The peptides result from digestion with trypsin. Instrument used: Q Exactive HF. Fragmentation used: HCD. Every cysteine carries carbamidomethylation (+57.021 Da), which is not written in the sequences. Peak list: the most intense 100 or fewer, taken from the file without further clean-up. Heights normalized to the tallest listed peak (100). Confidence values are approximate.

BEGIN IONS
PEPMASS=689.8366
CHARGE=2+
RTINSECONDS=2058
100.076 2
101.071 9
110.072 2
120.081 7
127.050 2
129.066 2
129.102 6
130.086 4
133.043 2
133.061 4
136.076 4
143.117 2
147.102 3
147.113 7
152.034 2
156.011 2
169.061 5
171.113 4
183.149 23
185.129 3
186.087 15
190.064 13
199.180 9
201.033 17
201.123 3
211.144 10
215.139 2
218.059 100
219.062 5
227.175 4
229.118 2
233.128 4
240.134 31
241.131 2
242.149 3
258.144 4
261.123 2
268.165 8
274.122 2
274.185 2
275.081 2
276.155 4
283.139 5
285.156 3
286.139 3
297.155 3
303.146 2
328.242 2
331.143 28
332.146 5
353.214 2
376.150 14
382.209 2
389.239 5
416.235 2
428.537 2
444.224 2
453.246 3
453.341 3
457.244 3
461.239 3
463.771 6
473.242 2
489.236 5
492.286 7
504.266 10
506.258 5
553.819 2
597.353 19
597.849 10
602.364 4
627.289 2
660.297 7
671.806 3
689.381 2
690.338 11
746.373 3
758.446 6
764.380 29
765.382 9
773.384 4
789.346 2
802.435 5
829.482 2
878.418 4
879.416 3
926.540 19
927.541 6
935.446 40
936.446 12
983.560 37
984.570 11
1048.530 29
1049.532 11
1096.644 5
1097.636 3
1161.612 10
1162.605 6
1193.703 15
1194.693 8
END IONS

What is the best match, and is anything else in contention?
GCIIGNPYDIEK
ID confidence: 0.99

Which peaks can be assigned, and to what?
m/z 147.113: y1
m/z 276.155: y2
m/z 389.239: y3
m/z 504.266: y4
m/z 764.380: y6
m/z 878.418: y7
m/z 935.446: y8
m/z 1048.530: y9
m/z 1161.612: y10
m/z 218.059: b2
m/z 331.143: b3
m/z 444.224: b4
m/z 129.102: y1-H2O
m/z 130.086: y1-NH3
m/z 258.144: y2-H2O
m/z 746.373: y6-H2O
m/z 190.064: a2
m/z 303.146: a3
m/z 416.235: a4
m/z 143.117: int IG-CO
m/z 171.113: int IG
m/z 199.180: int II-CO
m/z 201.123: int DI-CO
m/z 227.175: int II
m/z 229.118: int DI
m/z 233.128: int PY-CO
m/z 261.123: int PY
m/z 274.122: int CI
m/z 285.156: int IGN
m/z 376.150: int PYD
m/z 382.209: int IGNP
m/z 489.236: int PYDI
m/z 133.043: immonium C(cam)
m/z 136.076: immonium Y
m/z 219.062: b2 13C
m/z 332.146: b3 13C
m/z 765.382: y6 13C
m/z 879.416: y7 13C
m/z 936.446: y8 13C
m/z 1049.532: y9 13C

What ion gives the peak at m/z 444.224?
Peak m/z 444.224 -> b4: the first 4 residues (GCII), charge 1+.